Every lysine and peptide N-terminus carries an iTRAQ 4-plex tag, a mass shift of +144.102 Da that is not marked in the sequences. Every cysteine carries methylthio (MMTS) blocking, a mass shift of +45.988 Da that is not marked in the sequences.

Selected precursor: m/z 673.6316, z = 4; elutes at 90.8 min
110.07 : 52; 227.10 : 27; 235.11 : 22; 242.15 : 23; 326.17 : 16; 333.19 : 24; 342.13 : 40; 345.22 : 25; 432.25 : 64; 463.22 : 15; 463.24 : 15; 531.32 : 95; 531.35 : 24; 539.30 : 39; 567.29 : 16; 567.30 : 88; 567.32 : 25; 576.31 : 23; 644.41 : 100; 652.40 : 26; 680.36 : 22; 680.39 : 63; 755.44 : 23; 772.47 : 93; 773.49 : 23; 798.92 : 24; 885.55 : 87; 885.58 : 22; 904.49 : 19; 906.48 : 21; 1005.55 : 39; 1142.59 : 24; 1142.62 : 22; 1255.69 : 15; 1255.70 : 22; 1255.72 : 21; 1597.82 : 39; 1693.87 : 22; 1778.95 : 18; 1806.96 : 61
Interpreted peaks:
ion	m/z
y6	644.41
y5	531.32
y7	772.47
b4	567.30
y8	885.55
y4	432.25
b5	680.39
b15	1806.96
internal PED	342.13
a4	539.30
b8	1005.55
y3	345.22
b13 2+	798.92
b2	333.19
b9	1142.59
y7-NH3	755.44
internal PEVHI	576.31
b14	1693.87
b7	906.48
a15	1778.95
b10	1255.69
Match: STPHIPEVHIPEDPILQLVSGLR, 99%
Modifications: only the fixed ones
Molecular formula: C119[13C]3H199N32[15N]O35
Calculated mass: 2690.4877 Da
Precursor error: +3.5 ppm
Intensity explained: 69%
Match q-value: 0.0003
From protein: Reticulon-like protein B4 (RTNLB4, Q9FFS0)
Protein positions: 129-151
Protein's organism: Arabidopsis thaliana

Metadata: Source species: Arabidopsis thaliana. The study searched for proteins downstream of the ubiquitin-conjugating enzyme PHO2 in Arabidopsis roots. It used iTRAQ-labelled quantitative membrane proteomics, comparing wild type and the pho2 mutant under two phosphate growth conditions, with SCX-fractionated replicate sets. Recorded for this sample: material: root; fraction: SCX fraction 48. The proteins had been digested by trypsin. Which instrument? TripleTOF 5600.